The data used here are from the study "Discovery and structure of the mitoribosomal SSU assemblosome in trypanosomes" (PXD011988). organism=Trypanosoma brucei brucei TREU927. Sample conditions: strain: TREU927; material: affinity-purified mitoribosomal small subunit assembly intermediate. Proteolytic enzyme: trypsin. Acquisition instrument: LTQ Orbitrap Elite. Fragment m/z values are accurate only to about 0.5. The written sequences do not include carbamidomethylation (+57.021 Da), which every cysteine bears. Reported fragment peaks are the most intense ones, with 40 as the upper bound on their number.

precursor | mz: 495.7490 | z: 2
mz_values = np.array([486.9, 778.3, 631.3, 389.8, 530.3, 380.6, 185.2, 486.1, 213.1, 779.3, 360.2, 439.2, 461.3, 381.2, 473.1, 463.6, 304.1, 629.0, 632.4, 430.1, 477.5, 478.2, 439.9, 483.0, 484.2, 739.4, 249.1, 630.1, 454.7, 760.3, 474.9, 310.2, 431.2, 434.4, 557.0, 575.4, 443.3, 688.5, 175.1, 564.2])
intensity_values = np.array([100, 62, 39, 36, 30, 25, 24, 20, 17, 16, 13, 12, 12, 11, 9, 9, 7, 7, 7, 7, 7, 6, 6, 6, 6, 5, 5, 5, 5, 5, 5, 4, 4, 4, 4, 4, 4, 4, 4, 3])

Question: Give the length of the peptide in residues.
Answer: The peptide is 8 residues long.

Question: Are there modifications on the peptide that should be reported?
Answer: Yes, namely oxidation on M3.

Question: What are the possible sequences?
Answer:
  LVM[+15.9949]TPEER: almost certain, 99%

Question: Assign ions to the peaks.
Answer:
- p-H2O++, 486.9
- y6, 778.3
- y5, 631.3
- y6++, 389.8
- y4, 530.3
- a2, 185.2
- b2, 213.1
- y6 isotope, 779.3
- b3, 360.2
- y7++, 439.2
- b4, 461.3
- y2, 304.1
- y5 isotope, 632.4
- y6-H2O, 760.3
- b4-H2O, 443.3
- y1, 175.1